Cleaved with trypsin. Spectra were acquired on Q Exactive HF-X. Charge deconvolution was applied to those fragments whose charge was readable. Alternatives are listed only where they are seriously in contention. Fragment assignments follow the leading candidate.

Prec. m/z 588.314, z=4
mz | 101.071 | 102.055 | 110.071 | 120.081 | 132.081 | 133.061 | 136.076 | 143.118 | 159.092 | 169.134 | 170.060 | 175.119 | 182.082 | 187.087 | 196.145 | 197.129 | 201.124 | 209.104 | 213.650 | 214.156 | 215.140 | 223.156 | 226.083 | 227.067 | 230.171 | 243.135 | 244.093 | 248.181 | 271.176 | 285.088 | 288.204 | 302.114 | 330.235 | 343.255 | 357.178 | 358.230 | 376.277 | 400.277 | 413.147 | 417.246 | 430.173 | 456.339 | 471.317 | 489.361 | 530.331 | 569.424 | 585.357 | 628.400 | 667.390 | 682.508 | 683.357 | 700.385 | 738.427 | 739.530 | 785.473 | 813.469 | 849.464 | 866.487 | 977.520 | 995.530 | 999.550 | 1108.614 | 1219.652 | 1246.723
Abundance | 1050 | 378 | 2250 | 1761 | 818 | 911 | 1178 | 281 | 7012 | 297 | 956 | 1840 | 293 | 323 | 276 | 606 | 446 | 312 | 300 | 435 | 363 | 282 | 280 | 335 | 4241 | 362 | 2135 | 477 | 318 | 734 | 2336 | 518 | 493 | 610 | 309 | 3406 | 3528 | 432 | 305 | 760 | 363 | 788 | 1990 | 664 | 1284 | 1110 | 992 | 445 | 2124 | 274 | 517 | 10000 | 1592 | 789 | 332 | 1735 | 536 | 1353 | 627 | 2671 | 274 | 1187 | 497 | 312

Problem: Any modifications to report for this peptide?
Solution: Yes, specifically a TMT 6/10/11-plex tag on the N-terminus.

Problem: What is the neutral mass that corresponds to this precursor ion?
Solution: By the relation M = (m/z − 1.00728) × 4, M is 2349.227 Da.

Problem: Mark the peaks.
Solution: y1 +R = 175.119, y2 +L = 288.204, y3 +E = 417.246, y4 +L = 530.331, y5 +H = 667.390, y6 +A = 738.427, y7 +Q = 866.487, y8 +E = 995.530, y9 +I = 1108.614, b1 +[+229.1629]-Q = 358.230, b2 +L = 471.317, b3 +N = 585.357, b4 +D = 700.385, b5 +L = 813.469, b6 +W = 999.550, y2-NH3 = 271.176, y7-NH3 = 849.464, y8-H2O = 977.520, y10-NH3 = 1219.652, b4-NH3 = 683.357, a1 = 330.235, a5 = 785.473, AH internal = 209.104, IE-CO internal = 215.140, IE internal = 243.135, DQ internal = 244.093, WD internal = 302.114, DQI internal = 357.178, WDQ internal = 430.173, Q immonium = 101.071, E immonium = 102.055, H immonium = 110.071, W immonium = 159.092, cleaved tag = 230.171

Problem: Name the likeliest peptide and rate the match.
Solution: [+229.1629]-QLNDLWDQIEQAHLELR
Estimated confidence: 99%

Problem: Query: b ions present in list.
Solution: b1, b2, b3, b4, b5 and b6.

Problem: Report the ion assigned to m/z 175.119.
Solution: The signal at m/z 175.119 corresponds to y1, namely the last residue (R), charge 1+.